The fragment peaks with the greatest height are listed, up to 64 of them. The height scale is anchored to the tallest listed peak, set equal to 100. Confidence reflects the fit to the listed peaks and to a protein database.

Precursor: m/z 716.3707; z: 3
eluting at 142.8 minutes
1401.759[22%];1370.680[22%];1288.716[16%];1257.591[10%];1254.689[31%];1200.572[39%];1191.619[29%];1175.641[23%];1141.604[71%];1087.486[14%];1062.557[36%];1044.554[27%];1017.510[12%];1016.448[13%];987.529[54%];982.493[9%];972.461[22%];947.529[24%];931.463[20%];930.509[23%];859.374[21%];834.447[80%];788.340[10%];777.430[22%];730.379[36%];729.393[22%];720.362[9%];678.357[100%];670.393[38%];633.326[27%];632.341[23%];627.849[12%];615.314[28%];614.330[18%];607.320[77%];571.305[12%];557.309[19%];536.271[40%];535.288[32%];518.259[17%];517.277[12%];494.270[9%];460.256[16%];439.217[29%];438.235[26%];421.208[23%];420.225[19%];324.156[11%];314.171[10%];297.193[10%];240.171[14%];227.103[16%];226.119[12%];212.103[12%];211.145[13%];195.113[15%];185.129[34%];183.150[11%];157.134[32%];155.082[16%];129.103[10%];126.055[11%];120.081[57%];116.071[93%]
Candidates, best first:
1. IAEYMNHLIDIGVAGFRLD [50%]
2. IAEYMNHLIDIGVAGFRID [50%]
The I/L forms fit the peaks equally well.
What each peak is (first sequence):
678.357 y6+
834.447 y8+
607.320 y5+
120.081 imm(F)
1200.572 b10+
1062.557 y10+
185.129 b2+
157.134 a2+
1044.554 y10-H2O+
947.529 y9+
1175.641 y11+
930.509 y9-NH3+
1370.680 b12+
972.461 b8+
777.430 y7+
859.374 b7+
1288.716 y12+
1017.510 y18++
314.171 b3+

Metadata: Sample origin: Homo sapiens. Sample conditions: material: stimulated saliva; extract: LysC and trypsin digest; method: nano-LC C18 reversed phase, Q Exactive HF, top12 DDA HCD. Fragmentation | HCD.